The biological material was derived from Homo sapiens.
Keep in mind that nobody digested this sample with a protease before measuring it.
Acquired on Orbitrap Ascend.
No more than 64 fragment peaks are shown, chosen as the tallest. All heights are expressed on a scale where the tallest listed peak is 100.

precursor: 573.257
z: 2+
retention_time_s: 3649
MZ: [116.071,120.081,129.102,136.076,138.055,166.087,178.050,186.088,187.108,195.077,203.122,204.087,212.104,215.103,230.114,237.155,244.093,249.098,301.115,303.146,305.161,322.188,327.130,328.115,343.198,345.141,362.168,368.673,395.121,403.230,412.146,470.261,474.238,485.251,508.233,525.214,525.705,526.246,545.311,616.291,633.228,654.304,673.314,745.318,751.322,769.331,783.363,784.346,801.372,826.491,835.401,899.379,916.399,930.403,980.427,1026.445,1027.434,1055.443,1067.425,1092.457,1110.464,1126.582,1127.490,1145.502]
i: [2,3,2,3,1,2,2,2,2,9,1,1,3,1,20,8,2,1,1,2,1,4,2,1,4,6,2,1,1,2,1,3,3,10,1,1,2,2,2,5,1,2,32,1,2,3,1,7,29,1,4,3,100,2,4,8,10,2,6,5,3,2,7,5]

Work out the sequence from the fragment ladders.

Charge 2+ and m/z 573.257 put the neutral mass of the precursor at 1144.499 Da.

The y series goes from the C-terminus, and its starting value is water plus a proton (19.018):
y1 166.087: +147.069 = F
y2 322.188: +156.101 = R
y3 485.251: +163.063 = Y
y4 616.291: +131.040 = M
y5 673.314: +57.023 = G
y6 801.372: +128.058 = Q
y7 916.399: +115.027 = D
From the final y ion to the full peptide (MH+): 229.11 = possibly Q + T

The b ions, taken from the N-terminus, build up from a proton (1.007):
b2 230.114: +229.107 = possibly Q + T
b3 345.141: +115.027 = D
b? 980.427: +635.286 = a stretch of undetermined residues
Last b -> MH+ - H2O (whole peptide): 147.07 = F

The steps fix [gap 229.107]DQGMYRF, where a mass stands for residues that they leave open.

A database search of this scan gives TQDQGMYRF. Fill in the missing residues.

229.107: TQ, 229.106 by calculation
Its calculated mass is 1144.497 Da, and the precursor gives 1144.499.

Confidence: very high, 99%
Marked peaks:
  166.087 y1
  322.188 y2
  485.251 y3
  616.291 y4
  673.314 y5
  801.372 y6
  916.399 y7
  230.114 b2
  345.141 b3
  980.427 b8
  305.161 y2-NH3
  784.346 y6-NH3
  899.379 y7-NH3
  1026.445 y8-H2O
  1027.434 y8-NH3
  212.104 b2-H2O
  327.130 b3-H2O
  328.115 b3-NH3
  1145.502 precursor
  186.088 internal QG
  244.093 internal QD
  301.115 internal DQG
  508.233 internal GMYR
  120.081 imm. F
  136.076 imm. Y